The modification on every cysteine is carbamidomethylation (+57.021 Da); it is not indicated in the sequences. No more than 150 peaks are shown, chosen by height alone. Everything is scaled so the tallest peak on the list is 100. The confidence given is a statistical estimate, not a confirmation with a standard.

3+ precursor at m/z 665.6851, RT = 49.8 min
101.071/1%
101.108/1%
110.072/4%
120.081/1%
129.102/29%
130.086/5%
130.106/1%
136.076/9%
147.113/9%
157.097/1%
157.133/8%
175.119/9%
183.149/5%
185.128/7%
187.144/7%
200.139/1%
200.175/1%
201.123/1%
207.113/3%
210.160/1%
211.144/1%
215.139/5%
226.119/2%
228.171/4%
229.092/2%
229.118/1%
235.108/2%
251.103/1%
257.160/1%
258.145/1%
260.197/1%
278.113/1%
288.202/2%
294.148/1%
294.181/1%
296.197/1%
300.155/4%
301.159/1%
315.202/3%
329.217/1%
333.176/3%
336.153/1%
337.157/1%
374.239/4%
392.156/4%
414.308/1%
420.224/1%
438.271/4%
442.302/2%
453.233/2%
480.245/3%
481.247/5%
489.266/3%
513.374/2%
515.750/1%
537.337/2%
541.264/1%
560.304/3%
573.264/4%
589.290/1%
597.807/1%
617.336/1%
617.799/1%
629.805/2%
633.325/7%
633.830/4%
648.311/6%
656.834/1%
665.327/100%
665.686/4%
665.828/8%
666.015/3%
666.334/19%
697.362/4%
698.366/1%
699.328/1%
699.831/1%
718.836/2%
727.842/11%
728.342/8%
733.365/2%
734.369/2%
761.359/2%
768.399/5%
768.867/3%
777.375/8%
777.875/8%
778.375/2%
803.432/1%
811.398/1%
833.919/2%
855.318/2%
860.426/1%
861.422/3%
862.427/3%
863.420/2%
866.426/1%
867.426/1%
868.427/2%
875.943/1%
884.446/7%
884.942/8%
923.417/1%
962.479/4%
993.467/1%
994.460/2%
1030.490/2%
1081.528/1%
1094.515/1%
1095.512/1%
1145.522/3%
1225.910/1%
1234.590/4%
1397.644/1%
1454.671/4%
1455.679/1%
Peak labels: 147.113 -> y(1)+, 260.197 -> y(2)+, 374.239 -> y(3)+, 489.266 -> y(4)+, 560.304 -> y(5)+, 697.362 -> y(6)+, 768.399 -> y(7)+, 453.233 -> y(8)++, 962.479 -> y(9)+, 589.290 -> y(11)++, 1234.590 -> y(12)+, 617.799 -> y(12)++, 1397.644 -> y(13)+, 699.328 -> y(13)++, 1454.671 -> y(14)+, 727.842 -> y(14)++, 777.375 -> y(15)++, 833.919 -> y(16)++, 884.446 -> y(17)++, 228.171 -> b(2)+, 329.217 -> b(3)+, 442.302 -> b(4)+, 868.427 -> b(17)++, 129.102 -> y(1)-H2O+, 130.086 -> y(1)-NH3+, 718.836 -> y(14)-H2O++, 768.867 -> y(15)-NH3++, 210.160 -> b(2)-H2O+, 211.144 -> b(2)-NH3+, 101.108 -> a(1)+, 200.175 -> a(2)+, 414.308 -> a(4)+, 665.686 -> precursor+++, 278.113 -> internal-GYG, 101.071 -> imm. Q, 110.072 -> imm. H, 136.076 -> imm. Y, 130.106 -> y(1)-H2O+ isotope, 666.015 -> precursor+++ isotope, 698.366 -> y(6)+ isotope, 699.831 -> y(13)++ isotope, 728.342 -> y(14)++ isotope, 777.875 -> y(15)++ isotope, 778.375 -> y(15)++ 2nd isotope, 884.942 -> y(17)++ isotope, 1455.679 -> y(14)+ isotope
Match: KVTIVGYGSQGHAHAN[Deamidated]NLK [95%]
Modifications: deamidation on N16
Mass error: +0.0 ppm
Explained intensity: 38%
Bond coverage: 16 of 18
Measured neutral mass: 1994.033 Da
Stretches of unproven order: K1-V2, S9-Q10

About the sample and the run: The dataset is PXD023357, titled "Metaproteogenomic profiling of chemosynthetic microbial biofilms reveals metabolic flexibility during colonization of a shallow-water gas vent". Experimental condition: organism: microbial mat metagenome (Epsilon- and Gammaproteobacteria); material: filamentous microbial biofilm; setting: shallow-water marine gas vent, about 3 m depth; extract: total protein, Laemmli buffer and urea, in-gel trypsin digest; method: label-free nanoLC-MS/MS, C18, Q Exactive HF, data-dependent acquisition. Protein digestion was performed with trypsin.